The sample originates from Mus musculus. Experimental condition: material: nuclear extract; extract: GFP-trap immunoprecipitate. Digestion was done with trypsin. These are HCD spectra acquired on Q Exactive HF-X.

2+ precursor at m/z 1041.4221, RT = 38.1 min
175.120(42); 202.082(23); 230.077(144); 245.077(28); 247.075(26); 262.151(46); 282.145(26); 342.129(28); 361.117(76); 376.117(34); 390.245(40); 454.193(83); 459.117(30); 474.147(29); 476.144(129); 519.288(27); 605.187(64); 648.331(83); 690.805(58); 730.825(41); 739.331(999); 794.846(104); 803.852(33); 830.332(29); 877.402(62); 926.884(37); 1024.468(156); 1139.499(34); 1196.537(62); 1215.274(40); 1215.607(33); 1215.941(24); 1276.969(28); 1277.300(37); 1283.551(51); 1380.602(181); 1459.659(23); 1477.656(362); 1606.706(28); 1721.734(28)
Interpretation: NDMDEPPSGDFGGDEEKSR (prob. 99%)
Mods: none | Theoretical neutral mass: 2080.8280 Da | Error: +0.8 ppm | Matched intensity: 91% | Cleavages seen: 14 of 18 | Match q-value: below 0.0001 | Protein match: Chromodomain-helicase-DNA-binding protein 4 (Chd4, Q6PDQ2) | Residues whose order the peaks leave open: N1-D2, S8-G9, G12-D14
Fragment assignments: y1 (175.120); a2 (202.082); b2 (230.077); internal DE (245.077); internal DM (247.075); y2 (262.151); internal PPS (282.145); internal DEP (342.129); b3 (361.117); internal MDE (376.117); y3 (390.245); internal PPSGD (454.193); b4-NH3 (459.117); b4 (476.144); y4 (519.288); b5 (605.187); y5 (648.331); y13 2+ (690.805); y14-NH3 2+ (730.825); y14 2+ (739.331); y15-H2O 2+ (794.846); y15 2+ (803.852); y8 (877.402); y17 2+ (926.884); y9 (1024.468); y10 (1139.499); y12 (1283.551); y13 (1380.602); y14 (1477.656); y15 (1606.706); y16 (1721.734)